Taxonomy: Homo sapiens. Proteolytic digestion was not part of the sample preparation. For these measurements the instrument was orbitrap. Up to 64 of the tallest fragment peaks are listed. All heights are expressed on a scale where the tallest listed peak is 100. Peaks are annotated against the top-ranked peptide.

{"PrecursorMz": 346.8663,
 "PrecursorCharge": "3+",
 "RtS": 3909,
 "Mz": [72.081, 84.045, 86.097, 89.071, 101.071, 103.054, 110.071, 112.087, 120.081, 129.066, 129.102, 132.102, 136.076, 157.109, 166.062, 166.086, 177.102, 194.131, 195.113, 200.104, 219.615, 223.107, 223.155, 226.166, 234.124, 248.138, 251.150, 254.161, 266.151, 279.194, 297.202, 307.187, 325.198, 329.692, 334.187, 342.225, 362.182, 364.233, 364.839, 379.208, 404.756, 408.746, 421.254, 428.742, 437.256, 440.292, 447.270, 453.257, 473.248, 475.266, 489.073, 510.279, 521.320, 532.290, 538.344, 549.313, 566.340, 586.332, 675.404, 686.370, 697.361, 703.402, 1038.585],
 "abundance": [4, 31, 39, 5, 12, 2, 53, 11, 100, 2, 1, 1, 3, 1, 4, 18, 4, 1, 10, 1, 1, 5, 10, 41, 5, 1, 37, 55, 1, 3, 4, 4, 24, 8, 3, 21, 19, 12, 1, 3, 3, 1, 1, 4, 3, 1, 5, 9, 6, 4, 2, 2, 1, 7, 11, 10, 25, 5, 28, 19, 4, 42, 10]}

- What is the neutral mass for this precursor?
  Evaluating 3 × (m/z − 1.00728) gives 1037.577 Da.

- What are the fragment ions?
  166.086 (y1 +F), 223.107 (y2 +G), 473.248 (y4 +HI), 586.332 (y5 +L), 254.161 (b2 +RP), 325.198 (b3 +A), 453.257 (b4 +Q), 566.340 (b5 +L), 703.402 (b6 +H), 408.746 (b7^2+ +I), 437.256 (b8^2+ +G), 697.361 (y6-NH3), 307.187 (b3-H2O), 549.313 (b5-NH3), 686.370 (b6-NH3), 428.742 (b8-NH3^2+), 226.166 (a2), 297.202 (a3), 538.344 (a5), 675.404 (a6), 1038.585 (precursor), 200.104 (AQ internal), 223.155 (LH-CO internal), 251.150 (LH internal), 364.233 (LHI internal), 379.208 (QLH internal), 421.254 (LHIG internal), 84.045 (imm. Q-NH3), 86.097 (imm. L/I), 101.071 (imm. Q), 110.071 (imm. H), 112.087 (imm. R-NH3), 120.081 (imm. F)

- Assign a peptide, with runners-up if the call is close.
  RPAQLHIGF, very strong, 99%